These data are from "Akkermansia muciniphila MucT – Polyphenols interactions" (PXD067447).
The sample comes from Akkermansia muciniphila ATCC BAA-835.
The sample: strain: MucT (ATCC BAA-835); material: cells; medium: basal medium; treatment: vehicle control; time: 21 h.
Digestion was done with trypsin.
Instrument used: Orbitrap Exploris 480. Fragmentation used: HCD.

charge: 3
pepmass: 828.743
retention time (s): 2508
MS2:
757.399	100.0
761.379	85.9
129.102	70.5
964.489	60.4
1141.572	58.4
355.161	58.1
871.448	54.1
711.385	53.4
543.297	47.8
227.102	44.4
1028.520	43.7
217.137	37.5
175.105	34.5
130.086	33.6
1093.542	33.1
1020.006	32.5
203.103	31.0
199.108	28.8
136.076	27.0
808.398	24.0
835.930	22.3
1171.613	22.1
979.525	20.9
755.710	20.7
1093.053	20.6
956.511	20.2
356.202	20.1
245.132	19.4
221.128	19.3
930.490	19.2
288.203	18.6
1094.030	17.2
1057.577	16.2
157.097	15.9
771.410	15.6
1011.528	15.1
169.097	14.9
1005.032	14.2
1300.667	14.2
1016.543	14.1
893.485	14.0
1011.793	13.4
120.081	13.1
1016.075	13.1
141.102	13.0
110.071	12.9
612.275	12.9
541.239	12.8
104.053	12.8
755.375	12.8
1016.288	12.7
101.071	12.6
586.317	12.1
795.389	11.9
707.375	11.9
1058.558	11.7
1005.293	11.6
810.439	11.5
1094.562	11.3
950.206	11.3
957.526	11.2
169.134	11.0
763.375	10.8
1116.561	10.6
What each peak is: {"757.399": "y6", "761.379": "y19^3+", "964.489": "y16^2+", "1141.572": "y19^2+", "355.161": "int PEQ", "871.448": "y15^2+", "1028.520": "y17^2+", "175.105": "a2", "1020.006": "y17-17^2+", "203.103": "b2", "835.930": "y14^2+", "1171.613": "y10", "1093.053": "y18^2+", "288.203": "y2", "1057.577": "y9", "771.410": "y13^2+", "1300.667": "y11", "612.275": "int PEQWA", "541.239": "int PEQW", "101.071": "imm(Q)", "586.317": "y10^2+", "707.375": "y12^2+", "810.439": "y7-18"}
What it could be:
1. TTPEQWAEQLENTKAPWGEIR [0.99]
Formula: C110H166N30O36; Intensity explained: 47%; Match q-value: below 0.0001; Protein match: Peptidase M60 domain-containing protein (Amuc_1514, B2ULE8); Measured neutral mass: 2483.207 Da; Order not fixed by the main ion series: T13-A15, P16-E19, I20-R21